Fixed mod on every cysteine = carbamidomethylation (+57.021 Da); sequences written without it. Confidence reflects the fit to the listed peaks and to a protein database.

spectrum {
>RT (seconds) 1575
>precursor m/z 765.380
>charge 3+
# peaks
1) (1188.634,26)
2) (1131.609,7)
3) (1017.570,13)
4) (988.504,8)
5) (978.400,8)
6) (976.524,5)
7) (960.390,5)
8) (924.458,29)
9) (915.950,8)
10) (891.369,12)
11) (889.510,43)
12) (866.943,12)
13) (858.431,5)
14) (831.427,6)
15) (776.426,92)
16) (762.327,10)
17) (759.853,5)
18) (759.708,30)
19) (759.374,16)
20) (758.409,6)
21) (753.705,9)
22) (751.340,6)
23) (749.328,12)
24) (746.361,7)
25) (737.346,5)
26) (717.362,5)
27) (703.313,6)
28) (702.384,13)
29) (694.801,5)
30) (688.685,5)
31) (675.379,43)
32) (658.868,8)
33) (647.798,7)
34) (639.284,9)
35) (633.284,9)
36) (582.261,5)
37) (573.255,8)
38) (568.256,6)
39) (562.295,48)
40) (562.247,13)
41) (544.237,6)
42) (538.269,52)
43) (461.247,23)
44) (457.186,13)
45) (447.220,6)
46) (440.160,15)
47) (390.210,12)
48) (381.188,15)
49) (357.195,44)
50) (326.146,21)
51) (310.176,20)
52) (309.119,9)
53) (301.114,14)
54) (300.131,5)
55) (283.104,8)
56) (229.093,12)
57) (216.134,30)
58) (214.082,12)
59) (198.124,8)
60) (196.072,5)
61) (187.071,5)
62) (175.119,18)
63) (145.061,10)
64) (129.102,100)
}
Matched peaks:
ion	m/z
y7	776.43
y5	562.30
y8	889.51
y6	675.38
precursor-NH3^3+	759.71
internal SK	216.13
y17^2+	924.46
y11	1188.63
y4	461.25
y1	175.12
precursor-H2O^3+	759.37
b4-H2O	301.11
y13^2+	702.38
y9	1017.57
b6	562.25
y3	390.21
b9	891.37
b3-H2O	214.08
y16^2+	866.94
b8	762.33
b2	145.06
b7	633.28
b13^2+	639.28
y18^2+	988.50
b12-H2O^2+	573.26
y17-NH3^2+	915.95
y12^2+	658.87
b10	978.40
internal SK-H2O	198.12
y10	1131.61
b15-NH3^2+	751.34
b5	447.22
y7-H2O	758.41
b14^2+	703.31
b6-H2O	544.24
y15^2+	831.43
y16-NH3^2+	858.43
y20^3+	717.36
b10-H2O	960.39
internal DA	187.07
internal GNQ	300.13
b15^2+	759.85
b14-NH3^2+	694.80
b12^2+	582.26
Plausible peptides:
1. GSSSKDAEESKGNQLTLTASQR, 0.99
Modifications: none | Elemental formula: C91H156N30O39 | Theoretical neutral mass: 2293.1146 Da | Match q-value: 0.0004 | From protein: Matrix extracellular phosphoglycoprotein (Mepe, Q8K4L6) | Organism: Mus musculus | Residues the ladder does not order: G1-S2, S20-Q21

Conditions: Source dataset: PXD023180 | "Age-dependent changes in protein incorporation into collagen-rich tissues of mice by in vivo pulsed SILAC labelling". The origin of the sample is Mus musculus. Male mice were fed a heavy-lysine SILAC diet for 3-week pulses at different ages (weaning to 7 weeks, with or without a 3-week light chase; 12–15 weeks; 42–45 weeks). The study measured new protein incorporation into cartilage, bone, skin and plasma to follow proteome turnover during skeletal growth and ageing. Conditions of this sample: treatment: pulsed SILAC heavy lysine diet. Proteins were subjected to digestion with trypsin. Which fragmentation method? HCD.